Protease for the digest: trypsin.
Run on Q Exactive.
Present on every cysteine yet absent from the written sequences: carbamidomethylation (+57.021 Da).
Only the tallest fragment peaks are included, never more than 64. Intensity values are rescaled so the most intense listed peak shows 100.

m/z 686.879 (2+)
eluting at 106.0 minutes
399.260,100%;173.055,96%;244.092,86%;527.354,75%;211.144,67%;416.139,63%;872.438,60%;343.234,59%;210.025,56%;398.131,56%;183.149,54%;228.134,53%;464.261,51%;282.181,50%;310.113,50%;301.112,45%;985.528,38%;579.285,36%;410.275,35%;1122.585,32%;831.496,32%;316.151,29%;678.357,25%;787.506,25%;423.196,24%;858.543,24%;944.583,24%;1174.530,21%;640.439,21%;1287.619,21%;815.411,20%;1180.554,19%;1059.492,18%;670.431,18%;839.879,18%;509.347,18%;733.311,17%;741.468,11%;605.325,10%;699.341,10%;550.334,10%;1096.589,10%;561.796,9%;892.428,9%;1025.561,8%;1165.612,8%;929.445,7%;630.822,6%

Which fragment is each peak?
y4 at 399.26; y5 at 527.35; y6 at 640.44; y7 at 787.51; y8 at 858.54; b2 at 173.06; b3 at 244.09; b4 at 301.11; b5 at 416.14; b8 at 733.31; b5-H2O at 398.13; p-NH3++ at 678.36; int. PLA at 282.18; int. KPLA at 410.28

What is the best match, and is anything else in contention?
DGAGDVAFIKPLAV - 99%

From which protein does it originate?
Serotransferrin-1 (tf1, P80426), residues 210 to 223 (not unique: other genes encoding it, 4).

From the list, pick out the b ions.
b2, b3, b4, b5 and b8.